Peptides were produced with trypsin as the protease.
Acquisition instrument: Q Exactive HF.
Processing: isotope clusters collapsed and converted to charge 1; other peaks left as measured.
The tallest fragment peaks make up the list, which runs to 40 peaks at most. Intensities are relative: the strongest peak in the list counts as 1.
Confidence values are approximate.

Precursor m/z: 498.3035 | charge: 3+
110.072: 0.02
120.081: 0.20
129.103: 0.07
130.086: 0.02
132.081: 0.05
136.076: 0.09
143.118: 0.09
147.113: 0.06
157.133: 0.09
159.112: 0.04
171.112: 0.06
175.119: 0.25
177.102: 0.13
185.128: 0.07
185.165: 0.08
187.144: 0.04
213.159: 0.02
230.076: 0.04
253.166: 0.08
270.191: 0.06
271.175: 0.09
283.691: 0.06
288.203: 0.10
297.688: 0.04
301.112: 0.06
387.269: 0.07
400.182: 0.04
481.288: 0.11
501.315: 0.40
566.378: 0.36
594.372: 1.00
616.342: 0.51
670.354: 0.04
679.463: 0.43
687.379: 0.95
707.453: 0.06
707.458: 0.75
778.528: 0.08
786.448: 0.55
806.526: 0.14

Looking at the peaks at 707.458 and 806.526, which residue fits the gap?
It works out to 99.068, which fits valine (V) (residue mass 99.068).

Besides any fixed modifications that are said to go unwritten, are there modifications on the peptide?
Modifications to report: none.

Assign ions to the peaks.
{"y(1)": 175.119, "y(2)": 288.203, "y(3)": 387.269, "y(4)": 501.315, "y(5)": 616.342, "y(6)": 687.379, "y(7)": 786.448, "b(2)": 270.191, "b(5)": 481.288, "b(6)": 594.372, "b(6)++": 297.688, "b(7)": 707.458, "b(8)": 806.526, "y(2)-NH3": 271.175, "y(6)-NH3": 670.354, "b(2)-NH3": 253.166, "a(6)": 566.378, "a(7)": 679.463, "a(8)": 778.528, "int GL-CO": 143.118, "int GL": 171.112, "int IV-CO": 185.165, "int IV": 213.159, "int DN": 230.076, "int ADN": 301.112, "int VADN": 400.182}

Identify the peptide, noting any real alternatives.
1. LRPGGLIVADNVLR, very strong

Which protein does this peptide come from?
Uncharacterized protein (BJF96_g7205, A0A2J8BXI0), residues 173 to 186 (other genes whose proteins hold it: 1).